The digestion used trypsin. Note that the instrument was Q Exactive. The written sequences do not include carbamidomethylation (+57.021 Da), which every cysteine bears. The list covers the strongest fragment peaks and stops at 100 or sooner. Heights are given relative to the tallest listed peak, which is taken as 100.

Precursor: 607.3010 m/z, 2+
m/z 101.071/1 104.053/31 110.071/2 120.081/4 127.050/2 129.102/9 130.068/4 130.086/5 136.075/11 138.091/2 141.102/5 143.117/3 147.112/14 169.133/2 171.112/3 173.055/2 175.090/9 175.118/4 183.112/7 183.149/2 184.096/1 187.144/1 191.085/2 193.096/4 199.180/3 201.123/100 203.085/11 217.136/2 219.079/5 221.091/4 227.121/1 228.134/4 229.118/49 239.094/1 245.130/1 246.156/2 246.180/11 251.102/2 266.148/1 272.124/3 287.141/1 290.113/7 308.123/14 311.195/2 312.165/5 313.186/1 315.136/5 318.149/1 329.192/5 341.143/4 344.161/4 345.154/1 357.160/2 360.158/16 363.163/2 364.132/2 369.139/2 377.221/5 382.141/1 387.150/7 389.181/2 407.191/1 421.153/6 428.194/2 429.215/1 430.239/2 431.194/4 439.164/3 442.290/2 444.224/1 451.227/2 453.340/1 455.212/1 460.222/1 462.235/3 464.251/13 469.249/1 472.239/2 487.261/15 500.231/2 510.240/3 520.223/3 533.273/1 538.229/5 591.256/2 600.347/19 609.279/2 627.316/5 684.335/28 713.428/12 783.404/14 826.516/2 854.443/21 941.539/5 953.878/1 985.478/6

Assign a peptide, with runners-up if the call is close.
DLMAVGYSMVK
Estimated probability: 99%

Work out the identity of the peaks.
147.112 y1; 246.180 y2; 377.221 y3; 464.251 y4; 627.316 y5; 684.335 y6; 783.404 y7; 854.443 y8; 985.478 y9; 229.118 b2; 360.158 b3; 431.194 b4; 129.102 y1-18; 130.086 y1-17; 201.123 a2; 143.117 internal-AV-28; 171.112 internal-AV; 175.090 internal-MA-28; 191.085 internal-SM-28; 193.096 internal-GY-28; 203.085 internal-MA; 217.136 internal-LM-28; 219.079 internal-SM; 221.091 internal-GY; 228.134 internal-AVG; 245.130 internal-LM; 251.102 internal-YS; 290.113 internal-GYS-18; 308.123 internal-GYS; 318.149 internal-SMV; 364.132 internal-YSM-18; 382.141 internal-YSM; 407.191 internal-VGYS; 439.164 internal-GYSM; 104.053 imm M; 136.075 imm Y

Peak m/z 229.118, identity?
It is b2 at m/z 229.118: the first 2 residues (DL), charge 1+.

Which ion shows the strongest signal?
The annotation at m/z 201.123 is a2, which stands for the first 2 residues (DL), charge 1+, minus CO.

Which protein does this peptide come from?
ATP-dependent protease ATPase subunit HslU (hslU, A0AA87NNZ1, Treponema medium), residues 106 to 116.